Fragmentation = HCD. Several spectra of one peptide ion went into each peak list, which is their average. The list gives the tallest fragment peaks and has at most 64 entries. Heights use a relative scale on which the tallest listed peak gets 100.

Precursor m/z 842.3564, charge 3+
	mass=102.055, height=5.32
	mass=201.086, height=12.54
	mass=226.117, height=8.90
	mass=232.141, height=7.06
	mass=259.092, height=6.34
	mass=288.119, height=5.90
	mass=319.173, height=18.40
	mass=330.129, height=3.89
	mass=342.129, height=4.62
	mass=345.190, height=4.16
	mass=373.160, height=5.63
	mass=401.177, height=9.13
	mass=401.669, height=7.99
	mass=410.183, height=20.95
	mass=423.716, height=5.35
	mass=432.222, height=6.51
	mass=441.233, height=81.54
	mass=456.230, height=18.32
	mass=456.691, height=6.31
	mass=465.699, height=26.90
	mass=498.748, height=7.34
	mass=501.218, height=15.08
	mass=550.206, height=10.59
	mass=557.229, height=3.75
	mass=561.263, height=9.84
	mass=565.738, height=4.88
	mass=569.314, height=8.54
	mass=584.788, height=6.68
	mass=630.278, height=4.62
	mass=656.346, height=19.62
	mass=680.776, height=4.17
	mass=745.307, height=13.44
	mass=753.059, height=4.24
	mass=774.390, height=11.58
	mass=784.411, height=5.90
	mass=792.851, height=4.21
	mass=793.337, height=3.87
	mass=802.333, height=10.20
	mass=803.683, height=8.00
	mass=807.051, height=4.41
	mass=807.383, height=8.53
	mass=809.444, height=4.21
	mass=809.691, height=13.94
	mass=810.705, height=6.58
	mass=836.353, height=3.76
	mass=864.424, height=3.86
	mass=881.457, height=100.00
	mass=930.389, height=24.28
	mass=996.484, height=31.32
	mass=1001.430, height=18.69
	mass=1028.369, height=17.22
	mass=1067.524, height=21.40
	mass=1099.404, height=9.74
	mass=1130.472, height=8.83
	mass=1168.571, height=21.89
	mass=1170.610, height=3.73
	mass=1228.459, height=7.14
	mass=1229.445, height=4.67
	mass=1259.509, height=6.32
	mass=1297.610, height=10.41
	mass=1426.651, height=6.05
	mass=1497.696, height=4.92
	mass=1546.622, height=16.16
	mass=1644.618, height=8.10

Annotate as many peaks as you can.
imm. E 102.055
internal-AE 201.086
internal-PQ 226.117
y2 232.141
internal-EE 259.092
internal-TAD 288.119
y3 319.173
internal-AEE 330.129
b2 345.190
b3 432.222
y8^2+ 441.233
y4 456.230
y9^2+ 498.748
b4 561.263
y5 569.314
y11^2+ 584.788
b5-98 630.278
y6 656.346
b6-98 745.307
y7 784.411
b7-98 802.333
precursor-98^3+ 809.691
precursor-18^3+ 836.353
y8-17 864.424
y8 881.457
b8-98 930.389
y9 996.484
b9-98 1001.430
b8 1028.369
y10 1067.524
b9 1099.404
b10-98 1130.472
y11 1168.571
b10 1228.459
b10 M+1 1229.445
b11-98 1259.509
y12 1297.610
y13 1426.651
y14 1497.696
b14-98 1546.622
b14 1644.618

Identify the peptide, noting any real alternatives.
[iTRAQ4plex]-AESES[Phospho]DGQAEETADPQSLHSGR (0.99)

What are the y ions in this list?
y2, y3, y4, y5, y6, y7, y8, y9, y10, y11, y12, y13 and y14.